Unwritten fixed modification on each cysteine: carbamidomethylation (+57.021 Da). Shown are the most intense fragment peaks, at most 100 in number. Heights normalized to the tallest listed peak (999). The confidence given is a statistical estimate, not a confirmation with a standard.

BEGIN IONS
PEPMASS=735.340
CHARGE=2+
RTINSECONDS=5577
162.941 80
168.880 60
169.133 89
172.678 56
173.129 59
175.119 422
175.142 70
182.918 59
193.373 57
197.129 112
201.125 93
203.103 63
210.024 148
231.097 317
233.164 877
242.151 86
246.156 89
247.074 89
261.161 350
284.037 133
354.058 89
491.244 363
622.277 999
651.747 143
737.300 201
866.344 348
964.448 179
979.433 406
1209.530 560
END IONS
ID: FITEIEDMGGMAR (prob. 0.99)
Formula: C62H100N16O21S2
Share of listed intensity explained: 77%
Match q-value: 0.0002
Order not shown by the fragments: F1-I2, T3-E4, G9-M11
Fragment matches:
mz,ion
175.119,y1
203.103,TE-CO internal
231.097,TE internal
233.164,a2
246.156,y2
247.074,DM internal
261.161,b2
491.244,b4
622.277,y6
737.300,y7
866.344,y8
979.433,b8
1209.530,y11

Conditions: Tissue lysis, acetone precipitation, reduction and alkylation, trypsin digestion, ZipTip C18 cleanup; nano-LC on a 50 cm PepMap C18 column with a Q Exactive, data-dependent top-10 HCD, label-free quantification. Recorded for this sample: organism: Carassius carassius. enzyme=trypsin. Instrument for these spectra: Q Exactive.